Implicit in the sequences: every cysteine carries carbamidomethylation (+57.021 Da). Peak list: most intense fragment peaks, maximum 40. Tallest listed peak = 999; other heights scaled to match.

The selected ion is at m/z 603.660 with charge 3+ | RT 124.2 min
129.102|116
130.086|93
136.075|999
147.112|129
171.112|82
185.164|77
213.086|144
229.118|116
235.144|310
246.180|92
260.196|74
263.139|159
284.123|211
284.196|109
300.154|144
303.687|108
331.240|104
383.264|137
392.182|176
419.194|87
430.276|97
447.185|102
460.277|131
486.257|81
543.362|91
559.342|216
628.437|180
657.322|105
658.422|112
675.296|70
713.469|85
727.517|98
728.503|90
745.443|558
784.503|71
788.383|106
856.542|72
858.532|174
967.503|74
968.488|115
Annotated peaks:
- 136.075: immonium Y
- 745.443: y7
- 235.144: a2
- 559.342: y5
- 284.123: int PDA
- 392.182: b3
- 858.532: y8
- 263.139: b2
- 213.086: int PD
- 300.154: int VEA
- 460.277: y4
- 147.112: y1
- 229.118: int VE
- 129.102: y1-H2O
- 658.422: y6
- 788.383: b7
- 331.240: y3
- 447.185: int PDAY
- 130.086: y1-NH3
- 260.196: y2
Best candidate: YVELPDAYLSVVEALK
Estimated probability: 99%
Modified residues: none
Molecular formula: C85H133N17O26
Theoretical neutral mass: 1807.9608 Da
Matched intensity: 68%
Bonds covered: 11 of 15
From protein: CTP synthase (pyrG, Q8DWG1)
Location: 299-314
Species: Streptococcus mutans
Precursor neutral mass: 1807.958 Da

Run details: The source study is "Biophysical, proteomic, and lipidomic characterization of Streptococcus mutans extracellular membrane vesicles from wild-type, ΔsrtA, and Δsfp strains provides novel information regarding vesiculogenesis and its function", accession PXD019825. Sample source (organism): Streptococcus mutans serotype C. Sample details: material: cytoplasmic membrane; medium: Terleckyj defined medium; genotype: wild type. Digestion: trypsin. Measured on Q Exactive HF.